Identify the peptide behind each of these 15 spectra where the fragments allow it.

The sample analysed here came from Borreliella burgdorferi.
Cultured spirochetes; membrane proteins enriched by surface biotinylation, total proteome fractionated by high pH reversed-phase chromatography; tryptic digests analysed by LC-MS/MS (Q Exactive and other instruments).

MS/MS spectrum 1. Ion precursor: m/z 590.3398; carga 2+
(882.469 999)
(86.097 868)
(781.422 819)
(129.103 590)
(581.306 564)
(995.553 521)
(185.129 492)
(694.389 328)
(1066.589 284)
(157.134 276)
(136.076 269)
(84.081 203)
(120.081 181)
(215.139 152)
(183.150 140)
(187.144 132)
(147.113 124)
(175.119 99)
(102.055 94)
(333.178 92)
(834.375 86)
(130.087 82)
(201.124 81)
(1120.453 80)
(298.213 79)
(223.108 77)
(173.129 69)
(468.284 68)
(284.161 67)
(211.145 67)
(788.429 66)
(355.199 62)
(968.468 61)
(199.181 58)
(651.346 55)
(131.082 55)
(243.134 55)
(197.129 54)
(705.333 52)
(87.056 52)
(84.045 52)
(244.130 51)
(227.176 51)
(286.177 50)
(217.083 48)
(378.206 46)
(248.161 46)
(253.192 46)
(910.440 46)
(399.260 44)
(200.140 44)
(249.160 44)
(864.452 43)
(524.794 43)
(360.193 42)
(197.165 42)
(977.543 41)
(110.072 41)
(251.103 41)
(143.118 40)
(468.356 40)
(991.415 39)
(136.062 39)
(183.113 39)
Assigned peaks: no assignments
Assignment: no confident match

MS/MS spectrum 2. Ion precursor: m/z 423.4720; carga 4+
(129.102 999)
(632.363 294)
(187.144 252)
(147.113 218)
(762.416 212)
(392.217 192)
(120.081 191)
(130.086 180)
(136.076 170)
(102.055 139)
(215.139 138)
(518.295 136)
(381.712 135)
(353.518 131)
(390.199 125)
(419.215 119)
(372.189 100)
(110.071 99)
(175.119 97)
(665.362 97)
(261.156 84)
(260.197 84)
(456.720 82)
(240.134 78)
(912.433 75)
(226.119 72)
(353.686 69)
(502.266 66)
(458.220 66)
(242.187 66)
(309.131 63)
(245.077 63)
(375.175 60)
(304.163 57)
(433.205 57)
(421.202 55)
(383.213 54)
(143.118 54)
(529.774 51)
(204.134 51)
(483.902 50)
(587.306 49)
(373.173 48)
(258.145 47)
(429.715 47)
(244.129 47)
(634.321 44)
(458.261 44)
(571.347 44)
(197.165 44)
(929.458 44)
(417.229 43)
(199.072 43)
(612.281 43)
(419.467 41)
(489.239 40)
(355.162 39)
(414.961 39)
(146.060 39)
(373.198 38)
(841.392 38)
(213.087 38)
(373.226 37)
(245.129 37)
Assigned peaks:
147.11 → y(1) +K
260.20 → y(2) +L
187.14 → y(3)++ +L
258.15 → b(2) +KE
518.30 → b(4) +IF
129.10 → y(1)-H2O
130.09 → y(1)-NH3
242.19 → y(2)-H2O
571.35 → y(5)-H2O
240.13 → b(2)-H2O
419.22 → precursor-NH3++++
372.19 → internal EIF-H2O
390.20 → internal EIF
102.06 → imm E
120.08 → imm F
136.08 → imm Y
373.20 → internal EIF-H2O M+1
419.47 → precursor-NH3++++ M+1
Assignment: KEIFIVY[Phospho]ESELLK
Estimated probability: 0.55
Other contenders: KEIFIVYES[Phospho]ELLK (prob. 0.35)
The peaks do not settle the modification site.

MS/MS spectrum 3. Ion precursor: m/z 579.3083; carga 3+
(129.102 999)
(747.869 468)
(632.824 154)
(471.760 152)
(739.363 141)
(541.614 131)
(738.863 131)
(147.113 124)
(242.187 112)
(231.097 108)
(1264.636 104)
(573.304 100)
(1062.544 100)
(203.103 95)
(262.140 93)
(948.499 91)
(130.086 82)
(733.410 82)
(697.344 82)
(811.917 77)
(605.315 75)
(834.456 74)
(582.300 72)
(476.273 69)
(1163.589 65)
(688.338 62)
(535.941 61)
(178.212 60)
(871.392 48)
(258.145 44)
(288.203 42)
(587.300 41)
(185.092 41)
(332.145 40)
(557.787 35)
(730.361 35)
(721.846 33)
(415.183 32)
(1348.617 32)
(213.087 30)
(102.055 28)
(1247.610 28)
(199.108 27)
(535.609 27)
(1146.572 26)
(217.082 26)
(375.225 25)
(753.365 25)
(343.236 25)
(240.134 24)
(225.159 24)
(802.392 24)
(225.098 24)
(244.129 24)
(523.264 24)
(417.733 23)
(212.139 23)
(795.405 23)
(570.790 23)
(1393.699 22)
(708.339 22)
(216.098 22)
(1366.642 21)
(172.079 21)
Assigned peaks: no assignments
Assignment: no confident match

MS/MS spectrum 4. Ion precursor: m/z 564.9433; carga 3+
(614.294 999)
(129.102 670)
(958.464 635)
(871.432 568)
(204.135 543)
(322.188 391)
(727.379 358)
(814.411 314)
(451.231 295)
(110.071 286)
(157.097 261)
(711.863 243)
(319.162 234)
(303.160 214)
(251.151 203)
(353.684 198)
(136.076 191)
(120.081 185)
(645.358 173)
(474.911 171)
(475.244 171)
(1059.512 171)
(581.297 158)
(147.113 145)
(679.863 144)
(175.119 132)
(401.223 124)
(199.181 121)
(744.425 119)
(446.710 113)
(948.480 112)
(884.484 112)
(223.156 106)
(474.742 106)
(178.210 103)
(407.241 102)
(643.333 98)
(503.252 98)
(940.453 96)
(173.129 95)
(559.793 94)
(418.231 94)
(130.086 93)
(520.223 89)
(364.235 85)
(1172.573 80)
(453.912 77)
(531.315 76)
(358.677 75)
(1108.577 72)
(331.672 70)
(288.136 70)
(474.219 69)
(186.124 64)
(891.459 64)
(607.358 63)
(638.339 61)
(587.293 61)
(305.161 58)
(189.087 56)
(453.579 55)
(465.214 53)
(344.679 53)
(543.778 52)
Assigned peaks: no assignments
Assignment: no reliable match

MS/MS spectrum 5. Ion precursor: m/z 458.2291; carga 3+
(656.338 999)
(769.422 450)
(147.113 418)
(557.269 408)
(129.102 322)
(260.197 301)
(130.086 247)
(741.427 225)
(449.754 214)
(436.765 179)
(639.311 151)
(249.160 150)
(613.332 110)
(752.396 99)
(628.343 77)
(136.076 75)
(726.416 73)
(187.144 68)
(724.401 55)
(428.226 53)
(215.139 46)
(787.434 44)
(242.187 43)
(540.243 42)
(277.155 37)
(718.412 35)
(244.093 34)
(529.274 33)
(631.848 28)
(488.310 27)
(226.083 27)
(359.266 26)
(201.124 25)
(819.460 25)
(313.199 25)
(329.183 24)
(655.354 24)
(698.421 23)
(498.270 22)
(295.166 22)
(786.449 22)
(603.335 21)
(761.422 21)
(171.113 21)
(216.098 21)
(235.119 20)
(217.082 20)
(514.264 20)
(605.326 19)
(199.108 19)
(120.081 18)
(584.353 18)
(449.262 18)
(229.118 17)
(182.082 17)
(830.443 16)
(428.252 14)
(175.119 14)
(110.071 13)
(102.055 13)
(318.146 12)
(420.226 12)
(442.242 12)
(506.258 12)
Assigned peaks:
147.11 → y(1) +K
260.20 → y(2) +L
830.44 → y(6)
420.23 → y(10)+++
656.34 → b(6)
769.42 → b(7) +L
129.10 → y(1)-H2O
130.09 → y(1)-NH3
242.19 → y(2)-H2O
639.31 → b(6)-NH3
752.40 → b(7)-NH3
628.34 → a(6)
741.43 → a(7)
249.16 → internal LY-CO
277.16 → internal LY
428.25 → internal ADKI
136.08 → imm Y
Assignment: NNADKILYT[Phospho]LK
Estimated probability: 0.55
Other contenders: NNADKILY[Phospho]TLK (prob. 0.40)
The peaks do not settle the modification site.

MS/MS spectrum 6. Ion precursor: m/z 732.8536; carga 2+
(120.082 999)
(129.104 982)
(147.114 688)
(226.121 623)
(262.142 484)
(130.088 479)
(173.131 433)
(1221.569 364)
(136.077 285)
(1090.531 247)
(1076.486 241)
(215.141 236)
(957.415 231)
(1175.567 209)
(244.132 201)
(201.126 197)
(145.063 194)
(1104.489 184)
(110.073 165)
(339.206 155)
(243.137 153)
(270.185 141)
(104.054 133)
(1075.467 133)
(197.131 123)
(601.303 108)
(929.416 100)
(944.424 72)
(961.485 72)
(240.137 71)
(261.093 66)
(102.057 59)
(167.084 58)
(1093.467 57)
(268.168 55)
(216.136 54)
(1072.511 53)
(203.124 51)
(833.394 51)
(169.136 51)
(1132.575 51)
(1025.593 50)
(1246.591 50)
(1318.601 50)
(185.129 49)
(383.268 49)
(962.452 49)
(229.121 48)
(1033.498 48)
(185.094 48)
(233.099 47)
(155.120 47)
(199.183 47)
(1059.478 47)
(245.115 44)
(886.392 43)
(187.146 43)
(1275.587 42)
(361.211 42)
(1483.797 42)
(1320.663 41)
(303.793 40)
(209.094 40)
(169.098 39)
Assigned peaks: no assignments
Assignment: unassigned

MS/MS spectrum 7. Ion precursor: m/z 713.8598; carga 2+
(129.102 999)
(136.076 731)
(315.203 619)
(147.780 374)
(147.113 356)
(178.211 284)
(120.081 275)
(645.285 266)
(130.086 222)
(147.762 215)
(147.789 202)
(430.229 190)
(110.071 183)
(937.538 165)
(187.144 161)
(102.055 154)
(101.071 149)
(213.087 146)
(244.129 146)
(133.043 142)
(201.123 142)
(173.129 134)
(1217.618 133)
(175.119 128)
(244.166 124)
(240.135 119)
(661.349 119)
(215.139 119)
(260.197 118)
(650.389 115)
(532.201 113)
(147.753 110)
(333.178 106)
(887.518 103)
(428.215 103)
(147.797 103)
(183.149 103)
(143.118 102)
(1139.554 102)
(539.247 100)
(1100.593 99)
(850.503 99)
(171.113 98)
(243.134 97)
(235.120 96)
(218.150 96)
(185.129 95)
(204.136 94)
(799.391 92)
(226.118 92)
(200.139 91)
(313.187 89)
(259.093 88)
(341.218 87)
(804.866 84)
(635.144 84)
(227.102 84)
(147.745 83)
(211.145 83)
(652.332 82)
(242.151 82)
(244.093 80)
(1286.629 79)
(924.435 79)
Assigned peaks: no assignments
Assignment: no reliable match

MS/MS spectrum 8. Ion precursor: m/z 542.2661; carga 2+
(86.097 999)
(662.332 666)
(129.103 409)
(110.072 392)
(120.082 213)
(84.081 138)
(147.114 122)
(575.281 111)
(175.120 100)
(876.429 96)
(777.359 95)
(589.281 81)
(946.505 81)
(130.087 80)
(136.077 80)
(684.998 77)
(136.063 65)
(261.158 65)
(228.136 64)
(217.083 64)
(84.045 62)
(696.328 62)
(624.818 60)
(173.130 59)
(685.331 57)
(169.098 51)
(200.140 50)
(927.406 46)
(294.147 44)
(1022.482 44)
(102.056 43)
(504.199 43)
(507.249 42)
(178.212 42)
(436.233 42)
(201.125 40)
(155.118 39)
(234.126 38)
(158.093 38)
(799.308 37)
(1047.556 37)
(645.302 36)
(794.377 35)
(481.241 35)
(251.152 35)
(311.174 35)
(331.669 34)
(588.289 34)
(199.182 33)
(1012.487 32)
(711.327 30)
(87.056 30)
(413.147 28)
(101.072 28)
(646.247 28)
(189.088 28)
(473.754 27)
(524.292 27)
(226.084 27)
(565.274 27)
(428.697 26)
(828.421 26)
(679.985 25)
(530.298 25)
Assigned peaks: no assignments
Assignment: no reliable match

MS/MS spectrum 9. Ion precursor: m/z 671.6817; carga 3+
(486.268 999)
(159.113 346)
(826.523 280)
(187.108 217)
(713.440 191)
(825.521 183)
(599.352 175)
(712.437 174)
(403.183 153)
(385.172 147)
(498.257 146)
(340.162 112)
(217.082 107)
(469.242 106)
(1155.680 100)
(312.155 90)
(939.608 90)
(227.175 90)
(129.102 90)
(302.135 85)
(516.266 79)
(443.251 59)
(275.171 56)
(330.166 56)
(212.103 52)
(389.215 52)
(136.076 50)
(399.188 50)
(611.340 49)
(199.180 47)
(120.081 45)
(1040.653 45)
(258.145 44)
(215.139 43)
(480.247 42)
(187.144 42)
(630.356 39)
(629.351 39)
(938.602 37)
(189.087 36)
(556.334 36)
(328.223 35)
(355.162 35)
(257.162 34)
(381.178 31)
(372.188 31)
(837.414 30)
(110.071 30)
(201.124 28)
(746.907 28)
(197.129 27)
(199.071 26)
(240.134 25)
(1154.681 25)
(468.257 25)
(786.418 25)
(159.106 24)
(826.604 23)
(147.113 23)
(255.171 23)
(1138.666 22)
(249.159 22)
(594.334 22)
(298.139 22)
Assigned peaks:
147.11 → y(1) +K
275.17 → y(2) +Q
389.22 → y(3) +N
486.27 → y(4) +P
599.35 → y(5) +I
712.44 → y(6) +I
825.52 → y(7) +I
938.60 → y(8) +L
129.10 → y(1)-H2O
257.16 → y(2)-H2O
258.15 → y(2)-NH3
372.19 → y(3)-NH3
468.26 → y(4)-H2O
469.24 → y(4)-NH3
340.16 → internal PNQ
713.44 → y(6) M+1
826.52 → y(7) M+1
939.61 → y(8) M+1
Assignment: NLRKS[Phospho]VDT[Phospho]LIIIPNQK picked at isotope +1
Estimated probability: 0.90
Other contenders: N[Deamidated]LRKS[Phospho]VDT[Phospho]LIIIPNQK (prob. 0.10)
Deamidation and a 13C precursor both add about 1 Da.

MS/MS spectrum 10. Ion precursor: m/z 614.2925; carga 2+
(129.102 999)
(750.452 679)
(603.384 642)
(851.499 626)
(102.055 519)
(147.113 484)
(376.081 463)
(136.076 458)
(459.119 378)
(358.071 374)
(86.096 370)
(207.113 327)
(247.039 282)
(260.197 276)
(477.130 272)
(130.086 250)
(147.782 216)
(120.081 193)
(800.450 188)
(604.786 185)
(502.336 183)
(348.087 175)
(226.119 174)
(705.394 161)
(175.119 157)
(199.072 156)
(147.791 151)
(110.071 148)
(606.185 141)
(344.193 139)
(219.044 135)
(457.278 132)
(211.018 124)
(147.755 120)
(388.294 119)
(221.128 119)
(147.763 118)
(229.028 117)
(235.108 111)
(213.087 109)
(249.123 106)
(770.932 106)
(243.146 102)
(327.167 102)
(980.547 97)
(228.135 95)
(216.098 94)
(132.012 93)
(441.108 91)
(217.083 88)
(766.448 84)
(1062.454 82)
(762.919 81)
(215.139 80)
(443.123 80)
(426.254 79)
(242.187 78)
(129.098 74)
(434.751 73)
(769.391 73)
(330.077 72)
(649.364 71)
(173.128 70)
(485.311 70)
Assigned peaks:
147.11 → y(1) +K
260.20 → y(2) +I
388.29 → y(3) +K
502.34 → y(4) +N
129.10 → y(1)-H2O
130.09 → y(1)-NH3
242.19 → y(2)-H2O
485.31 → y(4)-NH3
86.10 → imm L/I
120.08 → imm F
136.08 → imm Y
Assignment: T[Phospho]SYFFNKIK
Estimated probability: 0.45
Other contenders: TS[Phospho]YFFNKIK (prob. 0.40); TSY[Phospho]FFNKIK (prob. 0.15)
The peaks do not settle the modification site.

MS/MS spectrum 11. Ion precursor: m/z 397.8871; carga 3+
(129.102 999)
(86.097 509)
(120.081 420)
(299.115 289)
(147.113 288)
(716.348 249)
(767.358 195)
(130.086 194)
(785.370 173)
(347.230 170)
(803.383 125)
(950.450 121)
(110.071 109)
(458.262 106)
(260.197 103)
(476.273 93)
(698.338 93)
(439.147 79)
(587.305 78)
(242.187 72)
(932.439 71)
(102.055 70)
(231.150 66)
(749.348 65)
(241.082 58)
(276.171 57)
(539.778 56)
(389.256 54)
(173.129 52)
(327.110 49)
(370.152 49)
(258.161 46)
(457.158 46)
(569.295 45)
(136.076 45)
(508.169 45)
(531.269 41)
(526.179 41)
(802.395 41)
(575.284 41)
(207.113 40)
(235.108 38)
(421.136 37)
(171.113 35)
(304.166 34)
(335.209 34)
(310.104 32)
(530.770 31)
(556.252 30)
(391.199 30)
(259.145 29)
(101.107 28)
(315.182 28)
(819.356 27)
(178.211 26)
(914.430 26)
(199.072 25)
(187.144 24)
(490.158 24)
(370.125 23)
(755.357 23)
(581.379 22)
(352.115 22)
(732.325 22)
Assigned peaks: no assignments
Assignment: unassigned

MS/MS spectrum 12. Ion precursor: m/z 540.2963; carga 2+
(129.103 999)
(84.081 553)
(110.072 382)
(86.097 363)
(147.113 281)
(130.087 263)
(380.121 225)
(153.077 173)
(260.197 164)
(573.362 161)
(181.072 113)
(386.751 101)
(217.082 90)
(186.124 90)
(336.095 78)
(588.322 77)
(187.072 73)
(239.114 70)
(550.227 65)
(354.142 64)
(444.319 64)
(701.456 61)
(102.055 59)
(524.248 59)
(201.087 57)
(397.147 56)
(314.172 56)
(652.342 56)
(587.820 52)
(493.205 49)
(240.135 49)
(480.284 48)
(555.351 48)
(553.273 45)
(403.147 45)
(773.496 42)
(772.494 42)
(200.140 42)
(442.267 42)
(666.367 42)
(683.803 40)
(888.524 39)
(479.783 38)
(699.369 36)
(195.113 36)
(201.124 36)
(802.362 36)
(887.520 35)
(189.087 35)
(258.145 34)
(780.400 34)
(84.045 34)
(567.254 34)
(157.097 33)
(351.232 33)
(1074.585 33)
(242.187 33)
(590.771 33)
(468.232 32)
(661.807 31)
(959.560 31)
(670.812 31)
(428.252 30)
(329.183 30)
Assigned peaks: no assignments
Assignment: unknown

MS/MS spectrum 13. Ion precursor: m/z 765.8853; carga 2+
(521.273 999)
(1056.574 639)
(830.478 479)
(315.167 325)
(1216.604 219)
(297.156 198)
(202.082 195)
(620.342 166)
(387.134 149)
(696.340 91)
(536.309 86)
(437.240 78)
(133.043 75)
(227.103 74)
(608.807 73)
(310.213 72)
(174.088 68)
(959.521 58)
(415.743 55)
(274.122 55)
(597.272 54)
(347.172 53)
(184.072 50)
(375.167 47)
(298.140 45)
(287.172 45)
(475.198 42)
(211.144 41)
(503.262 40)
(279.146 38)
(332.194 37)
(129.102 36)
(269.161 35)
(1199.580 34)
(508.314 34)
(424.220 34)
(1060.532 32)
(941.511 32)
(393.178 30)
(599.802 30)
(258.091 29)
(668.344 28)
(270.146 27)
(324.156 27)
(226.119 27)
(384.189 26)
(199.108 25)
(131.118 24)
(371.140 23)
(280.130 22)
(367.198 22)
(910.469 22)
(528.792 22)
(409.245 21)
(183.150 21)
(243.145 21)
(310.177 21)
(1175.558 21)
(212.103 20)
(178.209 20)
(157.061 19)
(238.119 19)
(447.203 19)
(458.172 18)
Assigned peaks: no assignments
Assignment: none found

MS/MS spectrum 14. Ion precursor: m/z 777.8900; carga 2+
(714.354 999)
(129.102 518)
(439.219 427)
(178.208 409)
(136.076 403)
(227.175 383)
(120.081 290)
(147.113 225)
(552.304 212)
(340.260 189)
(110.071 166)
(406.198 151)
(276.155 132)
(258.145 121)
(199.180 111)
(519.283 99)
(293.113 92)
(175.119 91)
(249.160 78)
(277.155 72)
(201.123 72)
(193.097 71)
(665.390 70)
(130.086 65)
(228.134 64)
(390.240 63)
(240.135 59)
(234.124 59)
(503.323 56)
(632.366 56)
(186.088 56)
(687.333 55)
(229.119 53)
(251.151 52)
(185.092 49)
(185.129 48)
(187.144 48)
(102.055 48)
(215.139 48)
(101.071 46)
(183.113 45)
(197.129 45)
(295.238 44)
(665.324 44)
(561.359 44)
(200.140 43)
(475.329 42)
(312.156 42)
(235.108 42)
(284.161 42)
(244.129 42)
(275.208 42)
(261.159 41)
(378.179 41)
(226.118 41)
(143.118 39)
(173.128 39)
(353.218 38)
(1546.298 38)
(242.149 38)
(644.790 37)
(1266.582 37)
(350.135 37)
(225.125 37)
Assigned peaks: no assignments
Assignment: unassigned

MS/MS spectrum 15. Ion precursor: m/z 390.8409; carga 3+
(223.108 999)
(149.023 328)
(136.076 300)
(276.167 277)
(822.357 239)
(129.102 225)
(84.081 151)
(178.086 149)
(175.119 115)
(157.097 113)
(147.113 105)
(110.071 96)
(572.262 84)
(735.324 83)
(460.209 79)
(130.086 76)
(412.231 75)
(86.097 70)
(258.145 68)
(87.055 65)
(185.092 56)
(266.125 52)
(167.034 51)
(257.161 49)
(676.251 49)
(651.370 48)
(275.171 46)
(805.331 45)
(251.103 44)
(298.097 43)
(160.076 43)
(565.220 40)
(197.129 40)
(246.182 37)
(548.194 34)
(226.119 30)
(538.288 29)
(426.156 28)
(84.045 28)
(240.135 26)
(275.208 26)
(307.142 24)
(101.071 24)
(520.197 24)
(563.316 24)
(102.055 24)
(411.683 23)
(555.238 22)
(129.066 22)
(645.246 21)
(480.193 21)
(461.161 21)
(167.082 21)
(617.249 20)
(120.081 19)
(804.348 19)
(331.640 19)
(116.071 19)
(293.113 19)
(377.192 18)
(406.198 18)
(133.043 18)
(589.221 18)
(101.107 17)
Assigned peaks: no assignments
Assignment: unidentified